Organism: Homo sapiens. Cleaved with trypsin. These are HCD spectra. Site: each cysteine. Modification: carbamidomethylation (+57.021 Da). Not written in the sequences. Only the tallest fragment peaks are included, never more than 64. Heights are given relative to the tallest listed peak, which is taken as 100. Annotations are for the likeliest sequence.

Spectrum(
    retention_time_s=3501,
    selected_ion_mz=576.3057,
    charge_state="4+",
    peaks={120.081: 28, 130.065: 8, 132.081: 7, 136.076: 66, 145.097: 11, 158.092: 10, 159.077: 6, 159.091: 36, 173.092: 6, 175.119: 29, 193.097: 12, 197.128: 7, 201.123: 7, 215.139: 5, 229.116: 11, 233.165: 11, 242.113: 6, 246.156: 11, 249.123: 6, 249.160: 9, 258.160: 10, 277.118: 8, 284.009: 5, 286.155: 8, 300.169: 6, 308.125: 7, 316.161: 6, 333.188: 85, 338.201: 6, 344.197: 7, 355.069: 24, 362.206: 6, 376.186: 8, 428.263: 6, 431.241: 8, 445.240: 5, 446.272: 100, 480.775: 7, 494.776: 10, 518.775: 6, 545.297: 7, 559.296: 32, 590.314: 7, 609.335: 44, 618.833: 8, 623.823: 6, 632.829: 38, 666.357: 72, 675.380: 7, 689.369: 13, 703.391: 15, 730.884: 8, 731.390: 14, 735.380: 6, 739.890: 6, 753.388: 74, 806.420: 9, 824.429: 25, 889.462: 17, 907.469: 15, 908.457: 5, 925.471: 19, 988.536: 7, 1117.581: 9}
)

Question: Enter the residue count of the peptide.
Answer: A total of 20 residues.

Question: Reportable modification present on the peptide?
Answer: None to report.

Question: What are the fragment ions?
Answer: {"y1": 175.119, "y2": 246.156, "y3": 333.188, "y4": 446.272, "y5": 609.335, "y6": 666.357, "y7": 753.388, "y8": 824.429, "y9": 925.471, "b6": 703.391, "b7++": 445.240, "b8": 988.536, "b8++": 494.776, "b9": 1117.581, "b9++": 559.296, "b10++": 632.829, "b11++": 689.369, "b12++": 739.890, "y1-NH3": 158.092, "y3-NH3": 316.161, "y4-H2O": 428.263, "y7-H2O": 735.380, "y8-H2O": 806.420, "y9-H2O": 907.469, "b10-H2O++": 623.823, "b12-H2O++": 730.884, "internal-TA-CO": 145.097, "internal-AS": 159.077, "internal-TA": 173.092, "internal-IT-H2O": 197.128, "internal-SL": 201.123, "internal-IT": 215.139, "internal-VE": 229.116, "internal-EF-CO": 249.123, "internal-WV-CO": 258.160, "internal-EF": 277.118, "internal-WV": 286.155, "internal-LW": 300.169, "internal-SGY": 308.125, "internal-FIT-H2O": 344.197, "internal-FIT": 362.206, "internal-VEF": 376.186, "immonium F": 120.081, "immonium Y": 136.076, "immonium W": 159.091, "b12-H2O++ isotope": 731.390}

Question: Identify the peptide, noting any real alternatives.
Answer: KRSMSLWVEFITASGYLSAR
Confidence in the match: 99%

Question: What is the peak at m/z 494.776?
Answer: The annotation at m/z 494.776 is b8++, which stands for the first 8 residues (KRSMSLWV), charge 2+.